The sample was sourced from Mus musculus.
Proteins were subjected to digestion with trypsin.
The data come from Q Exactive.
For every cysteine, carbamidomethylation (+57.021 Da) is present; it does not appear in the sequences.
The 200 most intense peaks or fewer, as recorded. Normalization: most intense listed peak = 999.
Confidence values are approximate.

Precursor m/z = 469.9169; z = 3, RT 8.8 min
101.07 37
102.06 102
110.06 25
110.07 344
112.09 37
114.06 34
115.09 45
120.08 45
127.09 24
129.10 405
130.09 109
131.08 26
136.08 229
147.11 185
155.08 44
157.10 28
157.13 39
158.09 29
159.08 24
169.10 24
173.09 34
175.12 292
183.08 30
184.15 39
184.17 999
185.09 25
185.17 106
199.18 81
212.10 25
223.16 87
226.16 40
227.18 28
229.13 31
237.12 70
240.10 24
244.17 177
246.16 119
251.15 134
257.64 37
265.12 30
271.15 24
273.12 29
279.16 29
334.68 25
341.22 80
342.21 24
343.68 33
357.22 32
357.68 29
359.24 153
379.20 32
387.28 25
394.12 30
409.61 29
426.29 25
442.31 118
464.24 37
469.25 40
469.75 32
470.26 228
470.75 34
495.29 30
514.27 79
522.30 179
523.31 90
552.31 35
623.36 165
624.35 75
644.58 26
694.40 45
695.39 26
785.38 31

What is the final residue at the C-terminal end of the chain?
Arginine, symbol R.

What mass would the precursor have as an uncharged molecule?
The neutral mass is 1406.729 Da, from (m/z − 1.00728) × 3.

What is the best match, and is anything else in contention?
NRKDAEATYLAR, confident, 99%

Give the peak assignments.
102.06 immonium E; 112.09 immonium R-NH3; 136.08 immonium Y; 158.09 y1-NH3; 175.12 y1; 229.13 y2-NH3; 246.16 y2; 257.64 b4²⁺; 271.15 b2; 342.21 y3-NH3; 357.68 b6²⁺; 359.24 y3; 464.24 prec-NH3³⁺; 514.27 b4; 522.30 y4; 523.31 y4 13C; 623.36 y5; 694.40 y6; 785.38 b7

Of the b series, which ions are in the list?
b2, b4, b6 and b7.

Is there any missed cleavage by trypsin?
missed=2; after R2 and K3.

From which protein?
Keratin, type I cytoskeletal 19 (Krt19, P19001), residues 266 to 277.

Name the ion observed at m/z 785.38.
m/z 785.38: b7, the first 7 residues (NRKDAEA), charge 1+.